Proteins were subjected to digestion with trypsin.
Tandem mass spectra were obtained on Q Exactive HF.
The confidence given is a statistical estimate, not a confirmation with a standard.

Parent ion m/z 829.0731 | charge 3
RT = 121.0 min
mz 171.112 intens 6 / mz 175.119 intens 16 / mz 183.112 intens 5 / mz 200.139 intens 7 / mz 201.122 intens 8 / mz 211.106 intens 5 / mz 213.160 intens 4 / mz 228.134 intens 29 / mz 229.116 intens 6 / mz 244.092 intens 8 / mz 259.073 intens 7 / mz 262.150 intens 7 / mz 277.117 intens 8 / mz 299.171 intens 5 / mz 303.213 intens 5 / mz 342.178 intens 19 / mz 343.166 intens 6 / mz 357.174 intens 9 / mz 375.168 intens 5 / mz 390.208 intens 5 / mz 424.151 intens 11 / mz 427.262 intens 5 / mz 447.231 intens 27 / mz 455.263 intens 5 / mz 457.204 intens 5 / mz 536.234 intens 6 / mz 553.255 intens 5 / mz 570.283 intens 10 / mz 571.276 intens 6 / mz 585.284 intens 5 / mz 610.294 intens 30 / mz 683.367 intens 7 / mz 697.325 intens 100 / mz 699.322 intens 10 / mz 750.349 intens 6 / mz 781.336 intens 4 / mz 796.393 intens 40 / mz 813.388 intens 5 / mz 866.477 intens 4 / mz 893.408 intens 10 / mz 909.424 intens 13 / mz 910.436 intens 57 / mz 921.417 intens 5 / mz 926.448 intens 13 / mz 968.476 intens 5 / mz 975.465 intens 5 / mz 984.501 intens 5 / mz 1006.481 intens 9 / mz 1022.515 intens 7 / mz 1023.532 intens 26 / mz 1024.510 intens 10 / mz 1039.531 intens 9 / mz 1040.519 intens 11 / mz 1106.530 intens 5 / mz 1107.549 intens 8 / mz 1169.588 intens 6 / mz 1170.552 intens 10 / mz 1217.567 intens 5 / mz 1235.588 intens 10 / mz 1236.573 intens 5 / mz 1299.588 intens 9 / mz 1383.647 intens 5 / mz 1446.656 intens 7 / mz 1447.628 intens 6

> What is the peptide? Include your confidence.
INNLDLDQLFEM(ox)LNVSYGQSR 99%

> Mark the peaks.
y1 175.119, y2 262.150, y3 390.208, y4 447.231, y5 610.294, y6 697.325, y7 796.393, y8 910.436, y9 1023.532, y10 1170.552, y11 1299.588, y12 1446.656, b2 228.134, b3 342.178, b4 455.263, b5 570.283, b6 683.367, b8 926.448, b9 1039.531, y8-NH3 893.408, y9-NH3 1006.481, b2-NH3 211.106, b5-NH3 553.255, b8-NH3 909.424, b9-NH3 1022.515, b10-NH3 1169.588, a2 200.139, a4 427.262, int(LD-CO) 201.122, int(LD) 229.116, int(DQ) 244.092, int(FE) 277.117, int(LDQ) 357.174, int(M(ox)LN) 375.168, int(FEM(ox)) 424.151, int(NNLD) 457.204